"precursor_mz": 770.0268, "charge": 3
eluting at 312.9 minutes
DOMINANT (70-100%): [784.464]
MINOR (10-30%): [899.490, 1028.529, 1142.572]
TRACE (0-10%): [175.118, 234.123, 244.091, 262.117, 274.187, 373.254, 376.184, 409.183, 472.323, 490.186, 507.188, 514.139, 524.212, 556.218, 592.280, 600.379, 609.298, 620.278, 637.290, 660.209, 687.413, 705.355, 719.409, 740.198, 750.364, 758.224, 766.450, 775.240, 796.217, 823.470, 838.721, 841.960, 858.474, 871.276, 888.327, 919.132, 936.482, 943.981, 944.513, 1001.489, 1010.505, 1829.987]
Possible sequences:
1. NFFDLLGDDENEDPSQVVVR, probability 0.99
PTMs: none
Molecular formula: C100H150N26O37
Precursor error: -3.0 ppm
Share of listed intensity explained: 80%
Cleavages seen: 14 of 19
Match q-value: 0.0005
Residues whose order the peaks leave open: N1-F2, L6-E10
Matched peaks:
175.118  y1
234.123  a2
244.091  int. EN
262.117  b2
274.187  y2
373.254  y3
376.184  int. FDL
409.183  b3
472.323  y4
507.188  b4-NH3
524.212  b4
600.379  y5
609.298  a5
637.290  b5
687.413  y6
766.450  y7-H2O
784.464  y7
899.490  y8
1028.529  y9
1142.572  y10

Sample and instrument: Sample species: Physcomitrium patens. For digestion, trypsin was used. Mass spectrometer: LTQ Orbitrap Velos.